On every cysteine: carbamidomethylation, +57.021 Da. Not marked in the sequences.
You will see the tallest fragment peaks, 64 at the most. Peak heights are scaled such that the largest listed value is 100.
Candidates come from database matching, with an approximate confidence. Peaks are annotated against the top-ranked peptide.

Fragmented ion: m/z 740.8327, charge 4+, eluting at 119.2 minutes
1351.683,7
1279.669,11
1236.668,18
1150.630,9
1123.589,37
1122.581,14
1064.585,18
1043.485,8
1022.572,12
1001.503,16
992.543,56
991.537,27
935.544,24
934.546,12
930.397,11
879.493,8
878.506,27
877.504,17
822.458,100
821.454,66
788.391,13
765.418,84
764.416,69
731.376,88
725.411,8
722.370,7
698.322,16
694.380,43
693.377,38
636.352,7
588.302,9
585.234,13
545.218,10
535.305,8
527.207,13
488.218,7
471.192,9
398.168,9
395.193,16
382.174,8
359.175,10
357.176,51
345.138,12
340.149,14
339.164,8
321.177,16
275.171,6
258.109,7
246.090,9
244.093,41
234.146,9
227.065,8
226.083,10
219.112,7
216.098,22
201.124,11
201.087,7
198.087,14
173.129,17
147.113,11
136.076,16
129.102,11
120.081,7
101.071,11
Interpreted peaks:
147.113,y1
275.171,y2
588.302,y5
930.397,b8
1043.485,b9
129.102,y1-H2O
101.071,immonium Q
136.076,immonium Y
Top hit: TDLHNEGYILELDCCSSLDHPTDQK
Confidence in the match: 0.60
Next best: none found
Another precursor seems to contribute: QDLMNIAGTTLSSK, 2+, precursor 739.88. Ions: y2 234.146, b2 244.093, y3 321.177, b3 357.176, b4 488.218, y5 535.305, y7 693.377, y8 764.416, y9 877.504, y10 991.537, y11 1122.581

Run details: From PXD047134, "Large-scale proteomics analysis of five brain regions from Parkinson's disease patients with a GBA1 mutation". The sample analysed here came from Homo sapiens. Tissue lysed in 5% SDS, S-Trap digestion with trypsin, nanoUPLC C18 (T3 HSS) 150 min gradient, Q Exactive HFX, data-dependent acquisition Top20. Conditions of this sample: material: brain tissue; clinical group: idiopathic Parkinson's disease. For digestion, trypsin was used. The fragments were produced by HCD.